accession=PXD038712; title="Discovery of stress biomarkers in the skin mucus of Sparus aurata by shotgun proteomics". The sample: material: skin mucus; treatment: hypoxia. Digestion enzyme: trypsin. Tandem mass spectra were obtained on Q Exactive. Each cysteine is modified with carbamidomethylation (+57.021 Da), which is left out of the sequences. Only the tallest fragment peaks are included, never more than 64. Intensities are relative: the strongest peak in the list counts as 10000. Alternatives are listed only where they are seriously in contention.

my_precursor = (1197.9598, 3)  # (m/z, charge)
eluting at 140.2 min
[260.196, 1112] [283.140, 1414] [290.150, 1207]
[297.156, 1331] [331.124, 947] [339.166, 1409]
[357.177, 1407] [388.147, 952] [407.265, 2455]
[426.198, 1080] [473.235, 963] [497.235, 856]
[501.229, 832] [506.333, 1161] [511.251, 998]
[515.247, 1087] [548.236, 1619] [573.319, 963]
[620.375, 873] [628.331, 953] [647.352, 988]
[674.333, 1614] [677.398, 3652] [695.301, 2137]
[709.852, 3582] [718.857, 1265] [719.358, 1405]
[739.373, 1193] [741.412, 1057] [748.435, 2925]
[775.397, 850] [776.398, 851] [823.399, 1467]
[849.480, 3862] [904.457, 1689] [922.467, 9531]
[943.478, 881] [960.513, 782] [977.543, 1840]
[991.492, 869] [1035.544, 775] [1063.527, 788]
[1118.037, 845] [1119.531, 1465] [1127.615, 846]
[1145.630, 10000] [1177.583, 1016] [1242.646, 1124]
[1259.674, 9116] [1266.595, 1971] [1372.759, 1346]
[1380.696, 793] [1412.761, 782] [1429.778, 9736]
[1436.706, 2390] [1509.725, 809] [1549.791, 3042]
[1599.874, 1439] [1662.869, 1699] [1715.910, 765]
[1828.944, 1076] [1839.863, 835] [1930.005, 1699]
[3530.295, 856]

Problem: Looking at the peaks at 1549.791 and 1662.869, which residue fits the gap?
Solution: Subtraction gives 113.078, which matches the residue mass of leucine or isoleucine (L/I) (113.084).

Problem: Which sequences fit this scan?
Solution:
1) FAAEEFKVPSATSAIITNDGIGINPAQTAGNVFLK - 99%

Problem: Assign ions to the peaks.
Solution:
- 260.196: y2
- 283.140: internal NPA
- 290.150: b3
- 297.156: internal PAQ
- 331.124: internal TND
- 357.177: internal PSAT
- 388.147: internal TNDG
- 407.265: y3
- 506.333: y4
- 515.247: internal PSATSA
- 548.236: b5
- 573.319: y11^2
- 620.375: y5
- 674.333: b13-18^2
- 677.398: y6
- 695.301: b6
- 709.852: b14-18^2
- 718.857: b14^2
- 719.358: b14^2 isotope
- 748.435: y7
- 775.397: b15^2
- 823.399: b7
- 849.480: y8
- 904.457: b8-18
- 922.467: b8
- 960.513: y9-17
- 977.543: y9
- 1127.615: y11-18
- 1145.630: y11
- 1177.583: b11
- 1242.646: y12-17
- 1259.674: y12
- 1372.759: y13
- 1412.761: y14-17
- 1429.778: y14
- 1436.706: b14
- 1549.791: b15
- 1599.874: y16
- 1662.869: b16
- 1828.944: y18
- 1930.005: y19

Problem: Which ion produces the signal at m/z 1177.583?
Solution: Assignment for m/z 1177.583: b11, i.e. the first 11 residues (FAAEEFKVPSA), charge 1+.

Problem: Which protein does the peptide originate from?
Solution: Ubiquitin-fold modifier 1 (UFM1, A0A671WNM5), residues 35 to 69.